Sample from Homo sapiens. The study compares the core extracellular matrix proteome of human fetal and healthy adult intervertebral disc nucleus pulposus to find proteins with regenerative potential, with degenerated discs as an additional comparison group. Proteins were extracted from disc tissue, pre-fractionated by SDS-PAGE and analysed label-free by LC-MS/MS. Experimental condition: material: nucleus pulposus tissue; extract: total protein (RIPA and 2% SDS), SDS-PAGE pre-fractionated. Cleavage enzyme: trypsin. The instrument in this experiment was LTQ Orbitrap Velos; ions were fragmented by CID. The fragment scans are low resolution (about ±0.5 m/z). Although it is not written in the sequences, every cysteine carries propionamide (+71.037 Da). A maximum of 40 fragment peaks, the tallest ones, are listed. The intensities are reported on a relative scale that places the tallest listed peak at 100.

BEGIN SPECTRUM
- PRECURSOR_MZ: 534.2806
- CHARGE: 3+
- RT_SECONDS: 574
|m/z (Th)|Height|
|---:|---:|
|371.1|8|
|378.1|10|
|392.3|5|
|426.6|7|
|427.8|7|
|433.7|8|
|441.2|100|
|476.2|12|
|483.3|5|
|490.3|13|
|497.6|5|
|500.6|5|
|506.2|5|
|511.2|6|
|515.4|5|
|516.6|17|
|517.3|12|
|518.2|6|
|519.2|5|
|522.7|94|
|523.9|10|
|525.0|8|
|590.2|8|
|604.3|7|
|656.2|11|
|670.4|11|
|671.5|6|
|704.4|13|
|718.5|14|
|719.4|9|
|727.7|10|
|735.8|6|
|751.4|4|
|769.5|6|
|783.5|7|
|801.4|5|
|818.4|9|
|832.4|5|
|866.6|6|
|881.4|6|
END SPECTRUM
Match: LE[Methyl]HLYLNNNSIEK
Assignment confidence: favoured, 75%
Lower-ranked matches: LEHLYLNNNSIE[Methyl]K - outside chance, 10%
Source protein: Prolargin (PRELP, P51888); Species: Homo sapiens
Annotated peaks under the best match:
  476.2 y4
  704.4 y6
  818.4 y7
  604.3 y10 2+
  670.4 b5
  783.5 b6
  392.3 b6 2+
  801.4 y7-NH3
  671.5 b5 13C